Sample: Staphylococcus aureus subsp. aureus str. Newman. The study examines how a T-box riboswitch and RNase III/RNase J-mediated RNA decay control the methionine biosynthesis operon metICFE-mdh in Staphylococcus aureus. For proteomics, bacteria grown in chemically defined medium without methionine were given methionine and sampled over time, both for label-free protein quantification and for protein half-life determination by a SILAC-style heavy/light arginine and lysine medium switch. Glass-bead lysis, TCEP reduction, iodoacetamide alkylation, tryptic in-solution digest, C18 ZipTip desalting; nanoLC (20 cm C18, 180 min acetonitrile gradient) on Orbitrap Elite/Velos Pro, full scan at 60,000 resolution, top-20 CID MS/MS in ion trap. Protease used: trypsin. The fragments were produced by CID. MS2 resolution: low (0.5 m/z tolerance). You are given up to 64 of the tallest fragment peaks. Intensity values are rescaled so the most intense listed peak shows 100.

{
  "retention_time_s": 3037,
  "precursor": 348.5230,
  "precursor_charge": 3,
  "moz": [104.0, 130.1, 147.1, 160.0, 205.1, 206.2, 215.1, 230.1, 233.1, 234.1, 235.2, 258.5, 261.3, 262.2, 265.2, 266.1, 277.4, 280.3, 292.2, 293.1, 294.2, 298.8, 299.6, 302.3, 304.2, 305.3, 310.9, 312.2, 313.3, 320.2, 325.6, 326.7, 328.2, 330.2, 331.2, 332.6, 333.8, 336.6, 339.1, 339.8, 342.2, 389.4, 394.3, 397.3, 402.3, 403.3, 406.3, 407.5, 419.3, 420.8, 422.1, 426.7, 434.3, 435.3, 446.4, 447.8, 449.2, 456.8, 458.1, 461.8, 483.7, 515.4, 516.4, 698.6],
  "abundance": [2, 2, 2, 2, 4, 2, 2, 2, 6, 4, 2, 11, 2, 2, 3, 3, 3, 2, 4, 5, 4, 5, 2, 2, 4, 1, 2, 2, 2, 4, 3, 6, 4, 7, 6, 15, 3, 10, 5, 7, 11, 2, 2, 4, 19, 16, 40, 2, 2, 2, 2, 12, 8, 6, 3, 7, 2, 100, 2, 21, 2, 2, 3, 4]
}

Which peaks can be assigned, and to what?
- y4, 446.4
- y5(2+) +H, 292.2
- y7(2+) +ID, 406.3
- y8(2+) +T, 456.8
- b2 +MT, 233.1
- b3-18, 328.2
- a2, 205.1

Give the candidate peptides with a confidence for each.
MTIDHVSIK
Posterior probability: 0.99

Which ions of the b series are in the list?
b2.

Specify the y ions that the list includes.
y4, y5, y7 and y8.

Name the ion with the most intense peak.
At m/z 456.8 the ion is y8(2+), which denotes the last 8 residues (TIDHVSIK), charge 2+.

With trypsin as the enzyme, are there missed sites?
No missed cleavages.